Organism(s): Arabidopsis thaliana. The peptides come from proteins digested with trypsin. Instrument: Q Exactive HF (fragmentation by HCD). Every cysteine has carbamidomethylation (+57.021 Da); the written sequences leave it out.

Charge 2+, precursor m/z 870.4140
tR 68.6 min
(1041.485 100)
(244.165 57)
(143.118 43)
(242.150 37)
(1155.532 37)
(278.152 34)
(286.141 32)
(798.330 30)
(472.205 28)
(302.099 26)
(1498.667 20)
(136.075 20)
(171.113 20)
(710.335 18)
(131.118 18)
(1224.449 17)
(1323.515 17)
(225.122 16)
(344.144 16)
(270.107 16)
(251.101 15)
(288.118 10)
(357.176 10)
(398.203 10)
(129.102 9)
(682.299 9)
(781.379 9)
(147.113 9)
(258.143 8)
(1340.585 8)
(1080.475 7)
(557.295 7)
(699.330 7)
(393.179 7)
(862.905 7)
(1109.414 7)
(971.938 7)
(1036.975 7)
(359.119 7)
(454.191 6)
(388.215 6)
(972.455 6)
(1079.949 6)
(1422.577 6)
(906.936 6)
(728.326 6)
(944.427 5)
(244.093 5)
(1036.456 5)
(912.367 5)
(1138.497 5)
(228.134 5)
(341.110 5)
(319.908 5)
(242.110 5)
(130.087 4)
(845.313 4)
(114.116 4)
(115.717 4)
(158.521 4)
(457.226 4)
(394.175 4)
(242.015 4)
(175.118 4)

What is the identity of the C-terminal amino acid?
K, that is, lysine.

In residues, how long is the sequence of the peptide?
15 amino acid residues.

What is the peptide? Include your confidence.
LQDDLNPYASYTDPK [confident]

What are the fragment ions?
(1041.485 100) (y9)
(244.165 57) (y2)
(143.118 43) (?)
(242.150 37) (b2)
(1155.532 37) (y10)
(278.152 34) (?)
(286.141 32) (?)
(798.330 30) (?)
(472.205 28) (b4)
(302.099 26) (?)
(1498.667 20) (y13)
(136.075 20) (Y immonium)
(171.113 20) (?)
(710.335 18) (y6)
(131.118 18) (?)
(1224.449 17) (?)
(1323.515 17) (?)
(225.122 16) (b2-17)
(344.144 16) (int(DDL))
(270.107 16) (?)
(251.101 15) (int(SY))
(288.118 10) (?)
(357.176 10) (b3)
(398.203 10) (?)
(129.102 9) (y1-18)
(682.299 9) (b6-17)
(781.379 9) (y7)
(147.113 9) (y1)
(258.143 8) (?)
(1340.585 8) (?)
(1080.475 7) (?)
(557.295 7) (?)
(699.330 7) (b6)
(393.179 7) (?)
(862.905 7) (?)
(1109.414 7) (?)
(971.938 7) (?)
(1036.975 7) (?)
(359.119 7) (int(QDD))
(454.191 6) (b4-18)
(388.215 6) (?)
(972.455 6) (?)
(1079.949 6) (?)
(1422.577 6) (?)
(906.936 6) (?)
(728.326 6) (?)
(944.427 5) (y8)
(244.093 5) (int(QD))
(1036.456 5) (?)
(912.367 5) (?)
(1138.497 5) (y10-17)
(228.134 5) (int(LN))
(341.110 5) (?)
(319.908 5) (?)
(242.110 5) (?)
(130.087 4) (y1-17)
(845.313 4) (?)
(114.116 4) (?)
(115.717 4) (?)
(158.521 4) (?)
(457.226 4) (?)
(394.175 4) (?)
(242.015 4) (?)
(175.118 4) (?)
Likely co-fragmented peptide: GTTGVVDYTCYEDMK, charge 2, m/z 869.87; its peaks: y2 278.152, y3 393.179, y6 845.313, y9 1224.449, y10 1323.515